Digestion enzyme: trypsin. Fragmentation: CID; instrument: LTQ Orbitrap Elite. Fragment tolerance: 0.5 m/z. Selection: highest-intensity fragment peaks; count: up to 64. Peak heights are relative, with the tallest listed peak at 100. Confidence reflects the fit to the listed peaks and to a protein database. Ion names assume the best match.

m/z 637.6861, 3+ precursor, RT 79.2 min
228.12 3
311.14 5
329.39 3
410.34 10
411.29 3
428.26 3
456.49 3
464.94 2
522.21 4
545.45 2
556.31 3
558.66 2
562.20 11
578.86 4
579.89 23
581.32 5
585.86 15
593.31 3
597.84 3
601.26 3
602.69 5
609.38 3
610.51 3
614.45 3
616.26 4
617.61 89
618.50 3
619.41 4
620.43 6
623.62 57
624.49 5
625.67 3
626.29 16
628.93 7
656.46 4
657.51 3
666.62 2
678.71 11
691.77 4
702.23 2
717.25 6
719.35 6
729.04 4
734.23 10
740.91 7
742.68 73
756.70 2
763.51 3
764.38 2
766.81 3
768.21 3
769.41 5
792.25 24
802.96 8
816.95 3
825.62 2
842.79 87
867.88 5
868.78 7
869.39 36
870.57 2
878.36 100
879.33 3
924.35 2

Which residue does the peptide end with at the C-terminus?
Lysine [K].

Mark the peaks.
464.94 is y8++, 578.86 is y10++ +ID, 614.45 is y11++ +A, 678.71 is y12++ +Q, 742.68 is y13++ +Q, 792.25 is y14++ +V, 842.79 is y15++ +T, 562.20 is y15+++, 878.36 is y16++ +A, 585.86 is y16+++, 228.12 is b2+ +(+43.01)-IA, 428.26 is b4+ +TV, 556.31 is b5+ +Q, 734.23 is y13-NH3++, 579.89 is y16-H2O+++, 410.34 is b4-H2O+ or y11+++

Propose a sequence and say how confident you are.
  (+43.01)-IATVQQAIDYISAHLPK (good, 85%)

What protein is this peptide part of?
Acyl carrier protein (acpP, A0A1E7YRR4), residues 63 to 79.

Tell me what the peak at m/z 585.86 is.
m/z: 585.86 | Ion: y16+++ | Description: the last 16 residues (ATVQQAIDYISAHLPK), charge 3+

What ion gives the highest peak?
That's y16++ at m/z 878.36, in other words the last 16 residues (ATVQQAIDYISAHLPK), charge 2+.